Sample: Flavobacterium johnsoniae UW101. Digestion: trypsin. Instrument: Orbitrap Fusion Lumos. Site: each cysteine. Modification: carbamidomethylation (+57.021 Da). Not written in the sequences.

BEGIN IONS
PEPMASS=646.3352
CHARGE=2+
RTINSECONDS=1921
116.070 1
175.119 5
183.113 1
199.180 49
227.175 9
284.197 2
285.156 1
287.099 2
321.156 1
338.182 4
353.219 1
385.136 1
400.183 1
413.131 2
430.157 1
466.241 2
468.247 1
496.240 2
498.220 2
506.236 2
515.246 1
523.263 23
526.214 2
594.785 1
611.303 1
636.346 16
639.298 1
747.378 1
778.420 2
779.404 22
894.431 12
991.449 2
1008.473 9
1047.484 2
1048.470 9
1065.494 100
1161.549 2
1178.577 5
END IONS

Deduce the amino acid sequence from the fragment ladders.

The precursor sits at m/z 646.3352 with charge 2+, so the neutral mass is 1290.656 Da.

For the y series, read from the C-terminus and start from water plus a proton (19.018):
y1 175.119: +156.101 = R
y2 338.182: +163.063 = Y
y3 466.241: +128.059 = Q
y4 523.263: +57.022 = G
y5 636.346: +113.083 = L/I
y6 779.404: +143.058 = E(+14.02)
y7 894.431: +115.027 = D
y8 1008.473: +114.042 = N
y9 1065.494: +57.021 = G
y10 1178.577: +113.083 = L/I
The gap from the last y ion to the whole peptide (MH+) is 113.09, which corresponds to L/I

In the b series, reading runs from the N-terminus and begins at a proton (1.007):
b2 227.175: +226.168 = possibly L/I + L/I
b3 284.197: +57.022 = G

Peptide match LIGNDE(+14.02)LGQYR; calc. mass 1290.657 Da. The mass differences alone cannot distinguish L from I.

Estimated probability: 0.90
Peaks accounted for: y9 at 1065.494, a2 at 199.180, y4 at 523.263, y6 at 779.404, y5 at 636.346, y7 at 894.431, b2 at 227.175, y8 at 1008.473, y9-NH3 at 1048.470, y10 at 1178.577, y1 at 175.119, y2 at 338.182, int GND at 287.099, y3 at 466.241, b3 at 284.197, b5-NH3 at 496.240, y4-NH3 at 506.236, y8-NH3 at 991.449, y9-H2O at 1047.484, y10-NH3 at 1161.549, y2-NH3 at 321.156, int IGND at 400.183, int GNDE(+14.02) at 430.157, int IGN at 285.156, b6-NH3 at 639.298